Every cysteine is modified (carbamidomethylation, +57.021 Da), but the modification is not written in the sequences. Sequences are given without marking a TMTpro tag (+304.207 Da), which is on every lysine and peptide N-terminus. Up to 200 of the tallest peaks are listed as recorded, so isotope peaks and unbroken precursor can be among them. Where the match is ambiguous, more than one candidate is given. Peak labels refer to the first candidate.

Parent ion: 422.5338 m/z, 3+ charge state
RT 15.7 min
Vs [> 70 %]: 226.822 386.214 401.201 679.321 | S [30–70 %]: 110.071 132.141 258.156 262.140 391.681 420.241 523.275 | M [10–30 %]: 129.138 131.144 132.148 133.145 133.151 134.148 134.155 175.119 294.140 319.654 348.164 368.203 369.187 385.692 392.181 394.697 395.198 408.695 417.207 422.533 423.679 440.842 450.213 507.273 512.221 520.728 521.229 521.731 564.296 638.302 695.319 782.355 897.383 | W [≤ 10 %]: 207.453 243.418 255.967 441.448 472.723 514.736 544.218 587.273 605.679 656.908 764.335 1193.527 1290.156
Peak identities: 110.07 = H immonium, 129.14 = reporter, 131.14 = reporter, 132.14 = reporter, 132.15 = reporter, 133.15 = reporter, 133.15 = reporter, 134.15 = reporter, 134.16 = reporter, 175.12 = y(1), 258.16 = y(2)-CH4SO, 262.14 = y(4)-CH4SO++, 294.14 = y(4)++, 386.21 = y(3)-CH4SO, 401.20 = precursor-CH4SO+++, 408.70 = b(5)++, 420.24 = b(1), 422.53 = precursor+++, 450.21 = y(3), 472.72 = b(6)++, 507.27 = b(2), 523.28 = y(4)-CH4SO, 564.30 = b(3), 587.27 = y(4), 638.30 = y(5)-CH4SO, 679.32 = b(4), 695.32 = y(6)-CH4SO, 782.36 = y(7)-CH4SO
Likeliest peptide: DSGDHQM(ox)R (confident)
Modified residues: oxidation on M7
Theoretical neutral mass: 1264.5791 Da
Precursor mass error: +0.4 ppm
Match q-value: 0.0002
Order not fixed by the main ion series: none

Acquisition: The protease used was trypsin. Recorded on Orbitrap Fusion Lumos.